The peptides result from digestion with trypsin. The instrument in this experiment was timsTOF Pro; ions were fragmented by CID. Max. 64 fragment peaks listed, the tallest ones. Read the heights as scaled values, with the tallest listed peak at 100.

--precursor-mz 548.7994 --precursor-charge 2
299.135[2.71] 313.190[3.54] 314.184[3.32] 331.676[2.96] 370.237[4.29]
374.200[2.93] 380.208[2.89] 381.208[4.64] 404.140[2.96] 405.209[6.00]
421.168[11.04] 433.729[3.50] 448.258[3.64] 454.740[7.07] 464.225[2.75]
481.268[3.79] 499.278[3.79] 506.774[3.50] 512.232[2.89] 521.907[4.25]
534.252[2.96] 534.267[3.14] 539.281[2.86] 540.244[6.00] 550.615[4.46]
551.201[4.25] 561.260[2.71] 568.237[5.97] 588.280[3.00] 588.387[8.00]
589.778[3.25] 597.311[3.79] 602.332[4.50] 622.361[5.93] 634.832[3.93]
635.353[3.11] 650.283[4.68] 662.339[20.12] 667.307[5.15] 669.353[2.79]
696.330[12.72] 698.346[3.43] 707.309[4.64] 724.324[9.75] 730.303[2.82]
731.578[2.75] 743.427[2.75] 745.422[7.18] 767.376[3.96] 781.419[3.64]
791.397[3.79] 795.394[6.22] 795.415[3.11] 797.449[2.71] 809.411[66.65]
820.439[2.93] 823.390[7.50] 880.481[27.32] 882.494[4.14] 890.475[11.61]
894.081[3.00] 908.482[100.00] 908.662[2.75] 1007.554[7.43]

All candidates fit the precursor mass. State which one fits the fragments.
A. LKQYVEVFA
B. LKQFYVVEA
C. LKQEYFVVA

The answer is C, LKQEYFVVA. Ion types: b and y; matched: 2 for A, 1 for B and 8 for C.

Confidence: 90%
Ions assigned: 370.237 b3 | 499.278 b4 | 662.339 b5 | 331.676 b5++ | 809.411 b6 | 405.209 b6++ | 908.482 b7 | 454.740 b7++ | 1007.554 b8 | 481.268 b4-H2O | 791.397 b6-H2O | 890.475 b7-H2O | 781.419 a6 | 880.481 a7 | 421.168 QEY internal | 568.237 QEYF internal